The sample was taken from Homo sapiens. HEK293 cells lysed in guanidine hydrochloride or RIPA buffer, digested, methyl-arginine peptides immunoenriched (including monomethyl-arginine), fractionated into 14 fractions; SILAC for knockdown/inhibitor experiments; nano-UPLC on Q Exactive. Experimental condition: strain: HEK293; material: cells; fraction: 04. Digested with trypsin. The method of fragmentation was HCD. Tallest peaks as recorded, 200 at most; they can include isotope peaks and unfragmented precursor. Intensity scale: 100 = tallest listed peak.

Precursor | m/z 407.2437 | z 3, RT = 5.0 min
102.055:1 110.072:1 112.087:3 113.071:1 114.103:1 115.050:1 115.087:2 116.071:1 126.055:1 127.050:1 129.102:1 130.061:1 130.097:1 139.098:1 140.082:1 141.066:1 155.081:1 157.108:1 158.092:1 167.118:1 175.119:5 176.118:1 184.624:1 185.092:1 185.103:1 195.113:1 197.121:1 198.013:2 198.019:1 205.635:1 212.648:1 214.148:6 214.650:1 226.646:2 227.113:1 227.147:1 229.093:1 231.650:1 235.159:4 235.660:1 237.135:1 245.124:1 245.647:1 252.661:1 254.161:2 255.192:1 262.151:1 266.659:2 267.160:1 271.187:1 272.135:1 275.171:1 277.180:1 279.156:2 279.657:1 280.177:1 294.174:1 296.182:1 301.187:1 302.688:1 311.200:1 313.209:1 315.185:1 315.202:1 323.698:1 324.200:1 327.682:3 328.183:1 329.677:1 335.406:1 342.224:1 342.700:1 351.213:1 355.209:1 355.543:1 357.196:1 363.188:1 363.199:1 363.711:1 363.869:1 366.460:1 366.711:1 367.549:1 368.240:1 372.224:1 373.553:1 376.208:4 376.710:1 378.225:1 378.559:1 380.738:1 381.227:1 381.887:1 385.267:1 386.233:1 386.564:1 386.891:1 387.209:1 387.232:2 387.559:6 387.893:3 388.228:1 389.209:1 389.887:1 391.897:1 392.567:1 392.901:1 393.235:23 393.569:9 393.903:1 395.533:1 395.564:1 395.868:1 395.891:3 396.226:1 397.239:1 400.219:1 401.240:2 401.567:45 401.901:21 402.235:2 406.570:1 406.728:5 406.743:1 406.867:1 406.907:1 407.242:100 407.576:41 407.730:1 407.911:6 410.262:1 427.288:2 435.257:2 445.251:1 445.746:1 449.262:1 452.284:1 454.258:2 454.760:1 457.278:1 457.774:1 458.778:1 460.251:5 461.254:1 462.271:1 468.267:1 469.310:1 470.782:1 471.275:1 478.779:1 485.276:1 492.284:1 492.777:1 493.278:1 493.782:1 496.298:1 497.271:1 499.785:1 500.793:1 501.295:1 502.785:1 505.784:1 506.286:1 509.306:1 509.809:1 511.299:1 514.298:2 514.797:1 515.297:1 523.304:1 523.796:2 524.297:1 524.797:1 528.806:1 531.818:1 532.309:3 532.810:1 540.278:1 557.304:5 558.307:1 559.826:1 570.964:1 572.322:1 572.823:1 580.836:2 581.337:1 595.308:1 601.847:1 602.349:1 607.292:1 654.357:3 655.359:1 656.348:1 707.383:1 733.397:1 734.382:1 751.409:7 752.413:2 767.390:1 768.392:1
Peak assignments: precursor(3+) (407.242) | precursor-NH3(3+) (401.567) | precursor(3+)+i (407.576) | precursor-NH3(3+)+i (401.901) | y7 (751.409) | precursor(3+)+2i (407.911) | y5 (557.304) | y4 (460.251) | y1 (175.119) | b3(2+) (235.159) | y7(2+) (376.208) | y6(2+) (327.682) | y9(2+) (532.309) | immonium R-NH3 (112.087) | y6 (654.357) | y9-NH3(2+) (523.796) | precursor-NH3(3+)+2i (402.235) | b9-H2O(2+) (514.298) | y8(2+) (454.258) | precursor-H2O(3+) (401.240) | y5(2+) (279.156) | y7+i (752.413) | b3-NH3(2+) (226.646) | internal-RP (254.161) | b2(2+) (157.108) | internal-RRP (410.262) | y1-NH3 (158.092) | b3 (469.310) | y7(2+)+i (376.710) | y9(2+)+i (532.810) | b5-NH3(2+) (323.698) | y9(3+) (355.209) | y5+i (558.307) | b6-NH3(2+) (372.224) | y9-NH3(2+)+i (524.297) | b2 (313.209) | b3-NH3 (452.284) | y8(2+)+i (454.760) | b9-H2O(2+)+i (514.797) | y6(2+)+i (328.183) | b8-NH3(2+) (471.275) | b9(2+) (523.304) | b8-H2O(2+) (470.782) | b3(2+)+i (235.660) | y4+i (461.254) | y5-NH3 (540.278) | y9(3+)+i (355.543) | internal-PP (195.113) | b4-NH3(2+) (275.171) | y2 (262.151) | internal-PP-CO (167.118) | internal-RPP (351.213) | b6(2+) (380.738) | b2-NH3 (296.182) | b5-NH3(2+)+i (324.200) | y5(2+)+i (279.657) | y3 (363.199) | y7-H2O (733.397) | y7-NH3 (734.382) | y6+i (655.359) | y9-NH3(2+)+2i (524.797) | b3-NH3(2+)+i (227.147) | y2-NH3 (245.124) | y8-NH3(2+) (445.746) | b9-H2O(2+)+2i (515.297) | y8-H2O(2+) (445.251)
First choice: RRRPPPPTSR
Reliability: near certain, 99%
Precursor mass error: +2.9 ppm
Explained intensity: 72%
Observed mass: 1218.709 Da